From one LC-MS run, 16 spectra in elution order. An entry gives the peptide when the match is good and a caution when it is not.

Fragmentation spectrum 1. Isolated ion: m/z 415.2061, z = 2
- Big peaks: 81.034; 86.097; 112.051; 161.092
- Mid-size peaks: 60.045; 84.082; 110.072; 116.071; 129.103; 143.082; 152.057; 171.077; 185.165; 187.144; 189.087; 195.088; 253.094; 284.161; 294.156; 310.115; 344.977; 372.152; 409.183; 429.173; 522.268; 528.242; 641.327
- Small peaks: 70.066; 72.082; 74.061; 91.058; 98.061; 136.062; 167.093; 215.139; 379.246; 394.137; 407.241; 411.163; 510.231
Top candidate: STLVGHDT (99%)
Calculated monoisotopic mass: 828.3977 Da | Error: -0.1 ppm | Source protein: Streptavidin (P22629) | Specificity: one end was not made by the enzyme | Residues whose order the peaks leave open: S1-T2, H6-T8
Explained peaks: 372.152 y3, 429.173 y4, 528.242 y5, 641.327 y6, 189.087 b2, 411.163 y4-H2O, 510.231 y5-H2O, 171.077 b2-H2O, 284.161 b3-H2O, 60.045 a1, 161.092 a2, 167.093 internal GH-CO, 187.144 internal TL-CO, 195.088 internal GH, 215.139 internal TL, 253.094 internal HD, 294.156 internal VGH, 310.115 internal GHD, 407.241 internal LVGH, 409.183 internal VGHD, 72.082 Imm-V, 74.061 Imm-T, 86.097 Imm-L/I, 110.072 Imm-H

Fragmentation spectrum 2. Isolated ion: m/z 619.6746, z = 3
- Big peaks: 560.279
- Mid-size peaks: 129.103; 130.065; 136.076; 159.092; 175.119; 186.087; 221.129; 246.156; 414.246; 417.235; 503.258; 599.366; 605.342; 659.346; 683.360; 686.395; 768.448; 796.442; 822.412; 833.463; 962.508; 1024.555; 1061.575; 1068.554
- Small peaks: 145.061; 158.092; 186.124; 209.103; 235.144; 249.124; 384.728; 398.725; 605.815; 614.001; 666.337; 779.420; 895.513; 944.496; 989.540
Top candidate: GRPSGK(+43.01)GIVEFSGKPAAR (80%) / (+43.01)-GRPSGKGIVEFSGKPAAR (10%)
The doubt is over which residue is modified.
Source protein: Non-POU domain-containing octamer-binding protein (NONO, Q15233)
Explained peaks (top candidate): 175.119 y1, 246.156 y2, 414.246 y4, 599.366 y6, 686.395 y7, 833.463 y8, 417.235 y8²⁺, 962.508 y9, 1061.575 y10, 683.360 b7, 796.442 b8, 398.725 b8²⁺, 895.513 b9, 1024.555 b10, 158.092 y1-NH3, 944.496 y9-H2O, 666.337 b7-NH3, 779.420 b8-NH3, 768.448 a8, 614.001 precursor-NH3³⁺, 145.061 internal SG, 186.124 internal GK

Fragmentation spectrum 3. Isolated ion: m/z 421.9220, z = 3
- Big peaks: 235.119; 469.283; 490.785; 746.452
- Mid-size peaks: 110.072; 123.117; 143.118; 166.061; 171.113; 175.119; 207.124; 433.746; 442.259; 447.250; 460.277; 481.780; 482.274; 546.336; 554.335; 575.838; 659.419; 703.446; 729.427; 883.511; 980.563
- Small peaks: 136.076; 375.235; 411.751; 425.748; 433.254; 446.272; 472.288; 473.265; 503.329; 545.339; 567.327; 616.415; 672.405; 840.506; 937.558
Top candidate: IGLPHSIK(+43.01)LSR (80%)
Explained peaks: 175.119 y1, 375.235 y3, 546.336 y4, 659.419 y5, 746.452 y6, 883.511 y7, 442.259 y7²⁺, 980.563 y8, 490.785 y8²⁺, 575.838 y10²⁺, 171.113 b2, 729.427 y6-NH3, 433.254 y7-H2O²⁺, 433.746 y7-NH3²⁺, 481.780 y8-H2O²⁺, 482.274 y8-NH3²⁺, 567.327 y10-NH3²⁺, 143.118 a2, 207.124 internal PH-CO, 235.119 internal PH, 110.072 Imm-H

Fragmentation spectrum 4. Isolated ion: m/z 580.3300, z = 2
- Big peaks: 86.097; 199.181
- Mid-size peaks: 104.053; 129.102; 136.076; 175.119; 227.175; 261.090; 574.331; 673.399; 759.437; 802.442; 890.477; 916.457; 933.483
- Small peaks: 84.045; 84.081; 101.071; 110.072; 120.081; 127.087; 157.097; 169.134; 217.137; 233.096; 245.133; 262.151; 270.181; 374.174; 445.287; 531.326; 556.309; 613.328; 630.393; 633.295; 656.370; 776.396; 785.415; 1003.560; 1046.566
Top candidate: ILMEVEK(+43.01)VR (90%)
Calculated monoisotopic mass: 1158.6431 Da | Error: +2.0 ppm | Source protein: Putative RNA-binding protein Luc7-like 1 (LUC7L, Q9NQ29) | Residues whose order the peaks leave open: K7-V8
Explained peaks: 175.119 y1, 445.287 y3, 574.331 y4, 673.399 y5, 802.442 y6, 933.483 y7, 1046.566 y8, 227.175 b2, 656.370 y5-NH3, 785.415 y6-NH3, 916.457 y7-NH3, 199.181 a2, 217.137 internal LM-CO, 233.096 internal ME-CO, 245.133 internal LM, 261.090 internal ME, 374.174 internal LME, 84.045 Imm-E-H2O, 86.097 Imm-L/I, 104.053 Imm-M

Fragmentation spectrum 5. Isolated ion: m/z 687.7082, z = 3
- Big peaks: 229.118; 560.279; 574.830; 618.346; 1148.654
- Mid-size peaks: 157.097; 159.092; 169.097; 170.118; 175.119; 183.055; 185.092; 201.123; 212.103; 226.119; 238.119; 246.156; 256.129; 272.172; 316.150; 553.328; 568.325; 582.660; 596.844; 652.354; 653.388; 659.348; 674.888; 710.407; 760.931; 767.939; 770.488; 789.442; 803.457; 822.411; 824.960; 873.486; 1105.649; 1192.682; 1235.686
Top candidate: LDSPAGTALSPSGHTK(+43.01)LLPR (55%)
Explained peaks: 175.119 y1, 272.172 y2, 770.488 y6, 1148.654 y10, 574.830 y10²⁺, 1235.686 y11, 618.346 y11²⁺, 674.888 y12²⁺, 710.407 y13²⁺, 760.931 y14²⁺, 789.442 y15²⁺, 824.960 y16²⁺, 873.486 y17²⁺, 582.660 y17³⁺, 229.118 b2, 316.150 b3, 201.123 a2, 157.097 internal SP-CO, 169.097 internal PA, 185.092 internal SP, 226.119 internal PAG, 238.119 internal SPA-H2O, 256.129 internal SPA

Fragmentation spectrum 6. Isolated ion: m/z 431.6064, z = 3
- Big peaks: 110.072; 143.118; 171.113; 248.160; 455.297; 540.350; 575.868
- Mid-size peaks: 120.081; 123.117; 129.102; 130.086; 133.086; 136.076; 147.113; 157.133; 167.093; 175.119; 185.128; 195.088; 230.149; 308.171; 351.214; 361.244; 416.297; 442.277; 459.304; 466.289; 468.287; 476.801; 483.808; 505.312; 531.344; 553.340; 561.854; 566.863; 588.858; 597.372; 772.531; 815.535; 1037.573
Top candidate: VALGHGLK(+43.01)LLTK (65%)
Explained peaks: 147.113 y1, 248.160 y2, 361.244 y3, 815.535 y7, 476.801 y8²⁺, 505.312 y9²⁺, 561.854 y10²⁺, 597.372 y11²⁺, 171.113 b2, 129.102 y1-H2O, 130.086 y1-NH3, 230.149 y2-H2O, 468.287 y8-NH3²⁺, 553.340 y10-NH3²⁺, 588.858 y11-NH3²⁺, 143.118 a2, 157.133 internal AL-CO, 167.093 internal GH-CO, 185.128 internal AL, 195.088 internal GH, 308.171 internal LGH, 455.297 internal GLK(+43.01)L, 110.072 Imm-H

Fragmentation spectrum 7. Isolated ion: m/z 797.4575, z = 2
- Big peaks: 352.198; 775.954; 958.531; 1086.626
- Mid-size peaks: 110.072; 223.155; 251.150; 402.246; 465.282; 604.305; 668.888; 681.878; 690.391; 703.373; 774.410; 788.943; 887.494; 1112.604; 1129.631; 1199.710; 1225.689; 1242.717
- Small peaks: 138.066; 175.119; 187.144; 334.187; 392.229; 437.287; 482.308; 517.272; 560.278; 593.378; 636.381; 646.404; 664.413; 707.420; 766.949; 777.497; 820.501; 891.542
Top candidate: TLHIK(+43.01)ALAVSDLNR (90%)
Calculated monoisotopic mass: 1592.8998 Da | Error: +0.4 ppm | Source protein: Pyruvate carboxylase, mitochondrial (PC, P11498) | Residues whose order the peaks leave open: T1-L2, L12-N13
Explained peaks: 175.119 y1, 402.246 y3, 517.272 y4, 604.305 y5, 703.373 y6, 774.410 y7, 887.494 y8, 958.531 y9, 1129.631 y10, 1242.717 y11, 690.391 y12²⁺, 352.198 b3, 465.282 b4, 636.381 b5, 707.420 b6, 820.501 b7, 891.542 b8, 1112.604 y10-NH3, 1225.689 y11-NH3, 681.878 y12-NH3²⁺, 334.187 b3-H2O, 187.144 a2, 437.287 a4, 788.943 precursor-NH3²⁺, 223.155 internal LH-CO, 251.150 internal LH, 110.072 Imm-H

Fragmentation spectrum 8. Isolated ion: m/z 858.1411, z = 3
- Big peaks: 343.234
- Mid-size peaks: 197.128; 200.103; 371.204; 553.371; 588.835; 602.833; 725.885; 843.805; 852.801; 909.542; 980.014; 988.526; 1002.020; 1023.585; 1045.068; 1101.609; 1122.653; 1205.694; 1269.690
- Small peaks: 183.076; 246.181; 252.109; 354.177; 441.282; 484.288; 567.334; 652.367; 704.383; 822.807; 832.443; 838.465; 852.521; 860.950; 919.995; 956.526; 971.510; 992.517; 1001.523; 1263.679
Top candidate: AQK(+43.01)LLHYLGHVM(+15.99)VNGPTTPIPVK (90%)
Calculated monoisotopic mass: 2571.3995 Da | Error: +0.7 ppm | Source protein: Pyruvate carboxylase, mitochondrial (PC, P11498) | Residues whose order the peaks leave open: A1-Q2, L8-H10, P16-T18, P19-I20, V22-K23
Explained peaks: 246.181 y2, 343.234 y3, 553.371 y5, 852.521 y8, 909.542 y9, 1023.585 y10, 1122.653 y11, 1269.690 y12, 838.465 y16²⁺, 919.995 y17²⁺, 988.526 y18²⁺, 1045.068 y19²⁺, 1101.609 y20²⁺, 200.103 b2, 371.204 b3, 484.288 b4, 602.833 b10²⁺, 652.367 b11²⁺, 725.885 b12²⁺, 832.443 b14²⁺, 860.950 b15²⁺, 1205.694 y12-CH4SO, 956.526 y18-CH4SO²⁺, 980.014 y18-NH3²⁺, 183.076 b2-NH3, 354.177 b3-NH3, 1001.523 b18-H2O²⁺, 1002.020 b18-NH3²⁺, 197.128 internal PV

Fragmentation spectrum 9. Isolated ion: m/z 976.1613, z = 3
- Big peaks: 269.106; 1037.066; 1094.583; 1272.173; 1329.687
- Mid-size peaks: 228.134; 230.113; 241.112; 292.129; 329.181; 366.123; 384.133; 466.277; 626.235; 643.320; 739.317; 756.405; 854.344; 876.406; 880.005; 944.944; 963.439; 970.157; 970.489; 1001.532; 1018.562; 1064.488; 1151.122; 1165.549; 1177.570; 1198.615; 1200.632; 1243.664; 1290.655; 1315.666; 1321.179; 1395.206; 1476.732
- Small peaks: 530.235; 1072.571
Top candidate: HMDGGQIDGQEITATAVLAPW(+15.99)PRPPPR (35%)
Explained peaks: 466.277 y4, 1018.562 y8, 880.005 y16²⁺, 1037.066 y19²⁺, 1094.583 y20²⁺, 1151.122 y21²⁺, 1243.664 y23²⁺, 1272.173 y24²⁺, 1329.687 y25²⁺, 1395.206 y26²⁺, 269.106 b2, 384.133 b3, 626.235 b6, 739.317 b7, 854.344 b8, 1001.532 y8-NH3, 1072.571 y9-NH3, 1321.179 y25-NH3²⁺, 366.123 b3-H2O, 241.112 a2, 970.157 precursor-H2O³⁺, 970.489 precursor-NH3³⁺

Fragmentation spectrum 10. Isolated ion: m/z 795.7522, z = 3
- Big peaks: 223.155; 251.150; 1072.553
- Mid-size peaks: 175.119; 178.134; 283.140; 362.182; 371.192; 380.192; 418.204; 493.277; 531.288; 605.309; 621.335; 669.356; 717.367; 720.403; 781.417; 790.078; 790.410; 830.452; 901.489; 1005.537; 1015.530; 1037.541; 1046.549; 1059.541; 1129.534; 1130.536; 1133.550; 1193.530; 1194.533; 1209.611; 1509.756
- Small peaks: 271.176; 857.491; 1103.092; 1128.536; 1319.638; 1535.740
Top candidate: HIEIQVLGDK(+43.01)HGNALWLNER (80%)
Explained peaks: 175.119 y1, 418.204 y3, 531.288 y4, 717.367 y5, 830.452 y6, 901.489 y7, 1015.530 y8, 1072.553 y9, 1209.611 y10, 605.309 y10²⁺, 669.356 y17³⁺, 251.150 b2, 380.192 b3, 493.277 b4, 621.335 b5, 720.403 b6, 1005.537 b9, 1535.740 y13-NH3, 1059.541 y18-NH3²⁺, 362.182 b3-H2O, 223.155 a2, 790.078 precursor-NH3³⁺, 371.192 internal EIQ, 790.410 precursor-NH3³⁺+i

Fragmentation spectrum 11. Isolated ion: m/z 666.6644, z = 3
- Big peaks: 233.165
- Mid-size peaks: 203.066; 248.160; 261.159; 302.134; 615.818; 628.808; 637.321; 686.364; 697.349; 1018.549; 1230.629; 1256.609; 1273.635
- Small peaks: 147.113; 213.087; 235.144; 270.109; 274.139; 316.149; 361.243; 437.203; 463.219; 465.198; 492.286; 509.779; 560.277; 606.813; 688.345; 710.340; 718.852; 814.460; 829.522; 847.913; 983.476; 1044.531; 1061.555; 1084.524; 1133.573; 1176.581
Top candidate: unidentified

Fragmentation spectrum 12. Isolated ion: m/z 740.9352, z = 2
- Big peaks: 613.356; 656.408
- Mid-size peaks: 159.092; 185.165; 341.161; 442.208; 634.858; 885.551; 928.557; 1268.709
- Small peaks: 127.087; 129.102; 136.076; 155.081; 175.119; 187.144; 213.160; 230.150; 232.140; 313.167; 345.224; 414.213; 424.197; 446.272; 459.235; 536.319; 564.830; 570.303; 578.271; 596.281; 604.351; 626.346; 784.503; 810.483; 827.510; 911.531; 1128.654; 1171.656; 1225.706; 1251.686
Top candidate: no confident match

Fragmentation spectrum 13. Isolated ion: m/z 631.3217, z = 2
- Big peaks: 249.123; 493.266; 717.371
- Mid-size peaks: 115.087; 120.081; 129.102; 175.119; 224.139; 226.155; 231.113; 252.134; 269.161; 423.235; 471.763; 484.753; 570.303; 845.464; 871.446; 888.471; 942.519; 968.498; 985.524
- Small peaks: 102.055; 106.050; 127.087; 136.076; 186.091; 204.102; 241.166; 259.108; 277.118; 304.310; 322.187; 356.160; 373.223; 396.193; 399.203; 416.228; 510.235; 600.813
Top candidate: EFPK(+43.01)FFTFR (90%)
Calculated monoisotopic mass: 1260.6291 Da | Error: -0.2 ppm | Residues whose order the peaks leave open: E1-F2
Explained peaks: 175.119 y1, 322.187 y2, 423.235 y3, 570.303 y4, 717.371 y5, 888.471 y6, 985.524 y7, 493.266 y7²⁺, 277.118 b2, 871.446 y6-NH3, 968.498 y7-NH3, 484.753 y7-NH3²⁺, 259.108 b2-H2O, 356.160 b3-H2O, 102.055 a1, 249.123 a2, 241.166 internal PK(+43.01)-CO, 269.161 internal PK(+43.01), 396.193 internal FFT, 416.228 internal FPK(+43.01), 120.081 Imm-F

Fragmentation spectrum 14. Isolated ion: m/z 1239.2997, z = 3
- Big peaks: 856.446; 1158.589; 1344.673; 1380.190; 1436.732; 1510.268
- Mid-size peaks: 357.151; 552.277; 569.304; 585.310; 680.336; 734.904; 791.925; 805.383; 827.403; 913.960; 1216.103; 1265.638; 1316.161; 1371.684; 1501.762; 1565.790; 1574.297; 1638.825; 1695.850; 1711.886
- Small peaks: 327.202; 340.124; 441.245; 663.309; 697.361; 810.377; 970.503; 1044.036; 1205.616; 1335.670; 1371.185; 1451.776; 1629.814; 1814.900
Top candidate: VLNNQQFLAGTVDTQFIDENPELFQLRPAQNR (99%)
Calculated monoisotopic mass: 3714.8754 Da | Error: +0.5 ppm | Source protein: Pyruvate carboxylase, mitochondrial (PC, P11498) | Specificity: one end was not made by the enzyme | Residues whose order the peaks leave open: V1-N3, P21-R27, P28-R32
Explained peaks: 585.310 y5, 734.904 y12²⁺, 791.925 y13²⁺, 1711.886 y14, 856.446 y14²⁺, 913.960 y15²⁺, 970.503 y16²⁺, 1044.036 y17²⁺, 1158.589 y19²⁺, 1216.103 y20²⁺, 1265.638 y21²⁺, 1316.161 y22²⁺, 1344.673 y23²⁺, 1380.190 y24²⁺, 1436.732 y25²⁺, 1510.268 y26²⁺, 1574.297 y27²⁺, 327.202 b3, 441.245 b4, 569.304 b5, 697.361 b6, 1501.762 b14, 1629.814 b15, 1451.776 y12-NH3, 1335.670 y23-H2O²⁺, 1371.185 y24-H2O²⁺, 1371.684 y24-NH3²⁺, 552.277 b5-NH3, 680.336 b6-NH3, 827.403 b7-NH3, 357.151 internal NNQ

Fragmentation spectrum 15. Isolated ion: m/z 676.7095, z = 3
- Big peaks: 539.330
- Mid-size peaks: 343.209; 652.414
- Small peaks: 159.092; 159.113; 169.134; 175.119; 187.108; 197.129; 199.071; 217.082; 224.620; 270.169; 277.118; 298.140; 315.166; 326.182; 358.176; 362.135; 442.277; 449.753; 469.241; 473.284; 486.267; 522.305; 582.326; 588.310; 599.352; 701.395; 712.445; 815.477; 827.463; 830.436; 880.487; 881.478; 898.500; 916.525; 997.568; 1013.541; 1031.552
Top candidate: SVQK(+43.01)LLDAVDTYIPVPAR (90%)
Calculated monoisotopic mass: 2027.1051 Da | Error: +0.8 ppm | Source protein: Elongation factor Tu, mitochondrial (TUFM, P49411) | Residues whose order the peaks leave open: S1-V2, L6-D7, P16-A17
Explained peaks: 175.119 y1, 343.209 y3, 442.277 y4, 539.330 y5, 270.169 y5²⁺, 652.414 y6, 815.477 y7, 916.525 y8, 1031.552 y9, 187.108 b2, 315.166 b3, 486.267 b4, 599.352 b5, 827.463 b7, 898.500 b8, 449.753 b8²⁺, 997.568 b9, 326.182 y3-NH3, 522.305 y5-NH3, 1013.541 y9-H2O, 298.140 b3-NH3, 469.241 b4-NH3, 582.326 b5-NH3, 880.487 b8-H2O, 881.478 b8-NH3, 159.113 a2, 169.134 internal PV-CO, 197.129 internal PV, 199.071 internal DT-H2O, 217.082 internal DT

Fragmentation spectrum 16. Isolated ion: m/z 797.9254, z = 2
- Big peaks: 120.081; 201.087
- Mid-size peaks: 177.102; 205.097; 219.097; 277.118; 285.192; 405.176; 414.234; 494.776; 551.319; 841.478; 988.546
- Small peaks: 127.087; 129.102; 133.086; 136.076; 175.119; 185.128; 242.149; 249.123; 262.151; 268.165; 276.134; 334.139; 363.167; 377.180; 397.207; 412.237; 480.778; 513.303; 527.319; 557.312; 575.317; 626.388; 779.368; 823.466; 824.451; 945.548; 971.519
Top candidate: LK(+43.01)EIVTNFLAGFEA (75%) / (+43.01)-LKEIVTNFLAGFEA (15%)
The doubt is over which residue is modified.
Source protein: ATP synthase F(1) complex subunit alpha, mitochondrial (ATP5F1A, P25705)
Explained peaks (top candidate): 219.097 y2, 285.192 b2, 414.234 b3, 527.319 b4, 626.388 b5, 841.478 b7, 988.546 b8, 494.776 b8²⁺, 551.319 b9²⁺, 201.087 y2-H2O, 405.176 y4-H2O, 268.165 b2-NH3, 397.207 b3-NH3, 823.466 b7-H2O, 824.451 b7-NH3, 412.237 b7-H2O²⁺, 971.519 b8-NH3, 177.102 internal GF-CO, 185.128 internal LA, 205.097 internal GF, 242.149 internal LAG, 249.123 internal FE-CO, 276.134 internal AGF, 277.118 internal FE, 334.139 internal GFE, 363.167 internal TNF, 513.303 internal K(+43.01)EIV, 120.081 Imm-F

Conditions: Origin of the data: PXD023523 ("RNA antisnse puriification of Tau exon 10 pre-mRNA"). Taxon: Homo sapiens. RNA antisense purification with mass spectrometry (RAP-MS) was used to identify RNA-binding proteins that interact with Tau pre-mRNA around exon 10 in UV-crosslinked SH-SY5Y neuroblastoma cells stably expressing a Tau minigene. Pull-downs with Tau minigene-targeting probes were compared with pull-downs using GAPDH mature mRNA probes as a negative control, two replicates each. Conditions of this sample: strain: SH-SY5Y; material: cells; genotype: stably expressing Tau minigene; treatment: Tau minigene pre-mRNA probe pull-down; extract: RNA antisense purification after UV crosslinking. The peptides result from digestion with trypsin. Measured on Q Exactive HF (HCD).